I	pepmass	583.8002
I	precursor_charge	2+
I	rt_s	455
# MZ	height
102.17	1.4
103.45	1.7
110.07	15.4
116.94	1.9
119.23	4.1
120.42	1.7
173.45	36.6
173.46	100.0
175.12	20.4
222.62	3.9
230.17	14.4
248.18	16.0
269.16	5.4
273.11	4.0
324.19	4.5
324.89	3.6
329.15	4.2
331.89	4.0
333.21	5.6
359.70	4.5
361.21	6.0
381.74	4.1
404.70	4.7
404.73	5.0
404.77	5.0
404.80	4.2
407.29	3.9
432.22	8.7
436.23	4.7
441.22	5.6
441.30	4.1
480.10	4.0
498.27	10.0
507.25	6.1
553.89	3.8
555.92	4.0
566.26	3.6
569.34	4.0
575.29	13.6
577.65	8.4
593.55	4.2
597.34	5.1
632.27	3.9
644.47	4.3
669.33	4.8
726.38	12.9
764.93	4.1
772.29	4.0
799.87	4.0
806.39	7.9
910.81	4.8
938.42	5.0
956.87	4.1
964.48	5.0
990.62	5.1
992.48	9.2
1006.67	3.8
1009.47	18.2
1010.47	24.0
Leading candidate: (tmt)-MHVEHER, 98%
Mods: a TMT 6/10/11-plex tag on the N-terminus; Formula: C46[13C]4H80N15[15N]O14S; Mass error: -0.6 ppm; Explained intensity: 30%; Protein's organism: Homo sapiens; Neutral mass: 1165.586 Da
What each peak is: 175.12 y1, 110.07 immonium H, 230.17 cleaved tag, 575.29 precursor-NH3++, 726.38 b4, 498.27 b2, 992.48 b6, 432.22 b5++, 806.39 y6, 361.21 b1, 441.22 y3, 333.21 a1, 597.34 b3, 964.48 a6, 669.33 y5, 569.34 a3

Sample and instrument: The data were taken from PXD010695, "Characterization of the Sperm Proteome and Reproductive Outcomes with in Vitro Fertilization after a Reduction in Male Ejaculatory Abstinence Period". Organism of origin: Homo sapiens. Experimental condition: material: sperm from semen; clinical group: normal. Proteins were cut into peptides with trypsin. Acquired on Orbitrap Fusion with HCD.